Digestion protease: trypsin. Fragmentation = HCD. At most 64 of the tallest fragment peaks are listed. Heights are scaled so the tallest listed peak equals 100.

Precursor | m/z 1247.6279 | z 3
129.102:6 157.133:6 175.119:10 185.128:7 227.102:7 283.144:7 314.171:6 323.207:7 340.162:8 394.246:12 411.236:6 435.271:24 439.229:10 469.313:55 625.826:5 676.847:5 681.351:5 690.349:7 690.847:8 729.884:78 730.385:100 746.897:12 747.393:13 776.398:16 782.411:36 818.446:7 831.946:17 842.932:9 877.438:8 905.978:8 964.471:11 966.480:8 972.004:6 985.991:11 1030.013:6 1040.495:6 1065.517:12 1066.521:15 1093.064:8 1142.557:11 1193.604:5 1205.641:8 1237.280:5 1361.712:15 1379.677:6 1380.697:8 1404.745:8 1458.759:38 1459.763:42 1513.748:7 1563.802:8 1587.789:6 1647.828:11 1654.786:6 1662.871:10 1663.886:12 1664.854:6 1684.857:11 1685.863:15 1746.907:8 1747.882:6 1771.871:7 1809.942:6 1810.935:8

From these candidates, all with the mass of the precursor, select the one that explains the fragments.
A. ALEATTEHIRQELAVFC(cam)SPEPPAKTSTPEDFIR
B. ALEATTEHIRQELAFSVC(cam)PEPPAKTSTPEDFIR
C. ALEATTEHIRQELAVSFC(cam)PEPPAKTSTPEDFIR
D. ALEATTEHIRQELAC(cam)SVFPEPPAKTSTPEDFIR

A fits best.

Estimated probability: 99%
Interpreted peaks:
y1: 175.119
y3: 435.271
y6: 776.398
y7: 877.438
y7(2+): 439.229
y8: 964.471
y9: 1065.517
y10: 1193.604
y12: 1361.712
y12(2+): 681.351
y13: 1458.759
y13(2+): 729.884
y14: 1587.789
y15: 1684.857
y15(2+): 842.932
y16: 1771.871
b2: 185.128
b3: 314.171
b9: 966.480
b11(2+): 625.826
b12: 1379.677
b12(2+): 690.349
b13(2+): 746.897
b14: 1563.802
b14(2+): 782.411
b15: 1662.871
b15(2+): 831.946
b16: 1809.942
b25-NH3(2+): 1380.697
a2: 157.133
int. PE: 227.102
int. PPAK: 394.246
b12(2+)+i: 690.847
y13(2+)+i: 730.385
b13(2+)+i: 747.393
y9+i: 1066.521
y13+i: 1459.763
b15+i: 1663.886
y15+i: 1685.863
b16+i: 1810.935